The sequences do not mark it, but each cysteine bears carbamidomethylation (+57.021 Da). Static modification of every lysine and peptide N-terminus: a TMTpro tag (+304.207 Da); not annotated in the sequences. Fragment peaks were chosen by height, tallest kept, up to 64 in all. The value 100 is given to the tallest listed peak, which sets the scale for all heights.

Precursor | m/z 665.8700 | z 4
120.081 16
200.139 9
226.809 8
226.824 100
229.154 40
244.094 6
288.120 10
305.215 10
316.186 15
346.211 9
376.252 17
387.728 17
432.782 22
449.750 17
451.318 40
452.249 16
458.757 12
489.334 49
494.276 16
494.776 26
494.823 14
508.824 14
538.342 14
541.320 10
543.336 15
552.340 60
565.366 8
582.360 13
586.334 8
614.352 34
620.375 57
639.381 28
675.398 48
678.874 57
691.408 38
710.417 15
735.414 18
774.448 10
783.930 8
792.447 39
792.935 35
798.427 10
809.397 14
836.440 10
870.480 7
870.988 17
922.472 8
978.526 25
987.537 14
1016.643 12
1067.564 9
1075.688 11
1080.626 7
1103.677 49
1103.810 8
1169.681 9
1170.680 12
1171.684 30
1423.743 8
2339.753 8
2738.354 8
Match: ALMATEGVNIEFTDSGIKR (99%)
Formula: C104[13C]14H196N26[15N]4O36S | Monoisotopic mass: 2659.4500 Da | Mass error: +0.3 ppm | Share of listed intensity explained: 30% | Observed mass: 2659.451 Da | Order taken from the database: T5-E6, V8-N9, T13-D14, S15-R19
Peak identities: imm. F (120.081), int TEG (288.120), tag ion (305.215), b1 (376.252), y5++ (432.782), b2 (489.334), y8++ (614.352), b3 (620.375), y9++ (678.874), b4 (691.408), y10++ (735.414), b5-H2O (774.448), y11-NH3++ (783.930), y13++ (870.480), b7 (978.526), y7 (1080.626)
Probably mixed in: AVAEPSGALALAGMK, charge 3, m/z 665.39; its peaks: y1 (451.318), y2 (582.360), y3 (639.381), b4 (675.398), y4 (710.417), b8 (987.537)

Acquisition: Proteolysis: trypsin. Mass spectrometer used: Orbitrap Fusion Lumos.